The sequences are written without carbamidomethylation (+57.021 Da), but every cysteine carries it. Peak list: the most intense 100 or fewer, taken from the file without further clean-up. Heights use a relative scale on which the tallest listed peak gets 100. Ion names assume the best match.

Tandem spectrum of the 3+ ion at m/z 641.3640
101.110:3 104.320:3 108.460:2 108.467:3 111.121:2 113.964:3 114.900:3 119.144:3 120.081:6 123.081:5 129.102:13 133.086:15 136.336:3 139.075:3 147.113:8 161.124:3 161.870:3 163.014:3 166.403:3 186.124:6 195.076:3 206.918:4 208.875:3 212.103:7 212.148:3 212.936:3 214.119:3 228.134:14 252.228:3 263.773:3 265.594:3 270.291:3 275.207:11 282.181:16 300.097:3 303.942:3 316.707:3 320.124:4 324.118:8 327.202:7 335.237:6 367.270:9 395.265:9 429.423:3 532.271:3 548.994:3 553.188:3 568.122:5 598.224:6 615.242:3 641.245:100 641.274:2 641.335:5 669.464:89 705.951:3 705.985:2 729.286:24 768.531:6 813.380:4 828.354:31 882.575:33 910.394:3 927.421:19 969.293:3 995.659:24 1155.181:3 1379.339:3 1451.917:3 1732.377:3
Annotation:
147.11  y1 +K
275.21  y2 +K
669.46  y6
335.24  y6^2
768.53  y7 +V
882.58  y8 +N
995.66  y9 +I
212.10  b2 +NP
729.29  b6
828.35  b7 +V
927.42  b8 +V
129.10  y1-H2O
195.08  b2-NH3
324.12  b3-NH3
910.39  b8-NH3
186.12  internal-NV-CO
214.12  internal-NV
228.13  internal-IN
282.18  internal-PLA
327.20  internal-VIN
395.27  internal-PLAI
615.24  internal-PEMQE
Proposed peptide: NPEMQEVVINVPLAIKK
Est. probability: 99%
PTMs: none; Formula: C86H148N22O25S; Precursor mass error: -0.3 ppm; Protein match: Photosystem I reaction center subunit III (psaF, P29256); Location: 117-133; Species: Synechocystis sp.

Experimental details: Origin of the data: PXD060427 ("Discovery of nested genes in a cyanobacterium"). The sample was prepared from Synechocystis sp. PCC 6803. Sample conditions: strain: PCC 6803; material: cells; genotype: wild type with plasmid pVZ322S expressing Slr1079-3xFLAG; treatment: bait: Slr1079-3xFLAG; time: 24 h after rhamnose induction; medium: CD medium (high-density cultivation); extract: anti-FLAG co-immunoprecipitation eluate. The protease used was trypsin. The data come from Q Exactive HF. The peak lists were processed by MaxQuant, which moves fragments of known charge to their 1+ m/z.